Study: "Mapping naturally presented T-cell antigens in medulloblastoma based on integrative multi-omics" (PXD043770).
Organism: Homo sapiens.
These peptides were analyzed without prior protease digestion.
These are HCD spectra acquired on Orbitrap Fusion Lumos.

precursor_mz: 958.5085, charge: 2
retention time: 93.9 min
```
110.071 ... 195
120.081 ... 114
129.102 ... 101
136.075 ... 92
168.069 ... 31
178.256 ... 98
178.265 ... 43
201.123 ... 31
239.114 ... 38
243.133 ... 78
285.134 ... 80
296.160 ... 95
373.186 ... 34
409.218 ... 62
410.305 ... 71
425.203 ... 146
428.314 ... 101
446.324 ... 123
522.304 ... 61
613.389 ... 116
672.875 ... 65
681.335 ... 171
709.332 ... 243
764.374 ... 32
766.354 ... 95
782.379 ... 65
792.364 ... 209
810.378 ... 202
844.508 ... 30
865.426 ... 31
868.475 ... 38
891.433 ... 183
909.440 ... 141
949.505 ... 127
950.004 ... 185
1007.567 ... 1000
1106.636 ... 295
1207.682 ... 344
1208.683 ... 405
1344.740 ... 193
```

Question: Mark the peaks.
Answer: 409.218 y3; 522.304 y4; 1007.567 y8; 1106.636 y9; 1207.682 y10; 1344.740 y11; 672.875 y11^2; 296.160 b3; 425.203 b4; 709.332 b6; 810.378 b7; 909.440 b8; 792.364 b7-H2O; 891.433 b8-H2O; 681.335 a6; 782.379 a7; 949.505 precursor-H2O^2; 201.123 internal-TV; 239.114 internal-HT; 243.133 internal-LE; 285.134 internal-FH; 373.186 internal-PFQ; 110.071 imm. H; 120.081 imm. F; 136.075 imm. Y; 950.004 precursor-H2O^2 13C; 1208.683 y10 13C

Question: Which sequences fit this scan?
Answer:
- (-17.03)-QALEFHTVPFQLLARY	0.99

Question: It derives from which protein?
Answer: Galectin-3-binding protein (LGALS3BP, Q08380), residues 379 to 394.

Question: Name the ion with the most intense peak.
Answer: m/z 1007.567 is assigned as y8, that is, the last 8 residues (PFQLLARY), charge 1+.

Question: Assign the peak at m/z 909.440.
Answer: m/z 909.440 is assigned as b8, that is, the first 8 residues (QALEFHTV), charge 1+.